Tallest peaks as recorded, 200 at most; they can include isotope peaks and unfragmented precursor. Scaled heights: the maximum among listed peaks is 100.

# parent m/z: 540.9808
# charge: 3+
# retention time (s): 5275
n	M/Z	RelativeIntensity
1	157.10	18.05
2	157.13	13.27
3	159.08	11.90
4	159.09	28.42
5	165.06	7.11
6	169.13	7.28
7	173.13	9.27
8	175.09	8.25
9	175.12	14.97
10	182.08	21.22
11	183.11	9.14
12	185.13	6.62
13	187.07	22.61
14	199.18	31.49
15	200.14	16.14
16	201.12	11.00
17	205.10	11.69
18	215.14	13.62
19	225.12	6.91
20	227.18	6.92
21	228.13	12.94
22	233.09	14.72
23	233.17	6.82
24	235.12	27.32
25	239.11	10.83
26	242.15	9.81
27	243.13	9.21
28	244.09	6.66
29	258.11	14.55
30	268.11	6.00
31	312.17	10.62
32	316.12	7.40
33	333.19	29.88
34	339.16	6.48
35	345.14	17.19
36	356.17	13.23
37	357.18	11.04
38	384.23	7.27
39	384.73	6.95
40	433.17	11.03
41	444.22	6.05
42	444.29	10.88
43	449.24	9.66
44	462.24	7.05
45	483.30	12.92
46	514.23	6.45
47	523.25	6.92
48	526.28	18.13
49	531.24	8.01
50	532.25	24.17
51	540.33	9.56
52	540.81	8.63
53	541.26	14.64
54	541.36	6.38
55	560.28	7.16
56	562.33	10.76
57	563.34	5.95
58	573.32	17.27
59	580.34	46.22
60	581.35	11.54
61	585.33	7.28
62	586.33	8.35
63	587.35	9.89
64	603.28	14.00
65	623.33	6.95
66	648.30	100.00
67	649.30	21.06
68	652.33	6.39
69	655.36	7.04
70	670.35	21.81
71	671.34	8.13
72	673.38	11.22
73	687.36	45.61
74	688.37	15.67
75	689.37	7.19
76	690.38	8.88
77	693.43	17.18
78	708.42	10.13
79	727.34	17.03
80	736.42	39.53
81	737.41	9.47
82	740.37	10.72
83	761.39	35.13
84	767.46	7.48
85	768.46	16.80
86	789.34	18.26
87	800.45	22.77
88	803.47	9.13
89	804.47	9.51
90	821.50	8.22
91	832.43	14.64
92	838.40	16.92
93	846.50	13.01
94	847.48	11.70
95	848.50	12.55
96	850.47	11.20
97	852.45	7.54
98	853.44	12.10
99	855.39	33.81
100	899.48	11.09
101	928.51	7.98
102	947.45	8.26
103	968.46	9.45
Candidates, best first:
#1 KTTIENIQLPHTLL	0.99
Mods: none; Elemental formula: C73H125N19O22; Calculated mass: 1619.9247 Da; Mass error: -2.5 ppm; Bond coverage: 7 of 13; Residues the ladder does not order: K1-I4, H11-L14
Marked peaks:
  580.34 y(5)
  687.36 b(6)
  736.42 b(13)-H2O 2+
  800.45 b(7)
  670.35 b(6)-NH3
  157.10 b(3)-H2O 2+
  573.32 b(5)
  693.43 y(6)
  688.37 b(6) isotope
  483.30 y(4)
  581.35 y(5) isotope
  357.18 int IEN
  444.29 b(4)
  562.33 y(5)-H2O
  242.15 y(4) 2+
  804.47 y(7)-NH3
  803.47 y(7)-H2O
  821.50 y(7)
  671.34 b(6)-NH3 isotope
  928.51 b(8)
  689.37 b(6) 2nd isotope
  227.18 y(2)-H2O
  339.16 int IEN-H2O
  563.34 y(5)-H2O isotope

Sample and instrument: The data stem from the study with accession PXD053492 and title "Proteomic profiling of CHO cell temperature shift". The sample was taken from Cricetulus griseus. Sample details: strain: CHO-K1 (monoclonal antibody producing); material: cells; medium: SFM-II; treatment: temperature shift to 31 °C. Proteins were subjected to digestion with trypsin. Instrument used: Orbitrap Eclipse. Fragmentation used: HCD.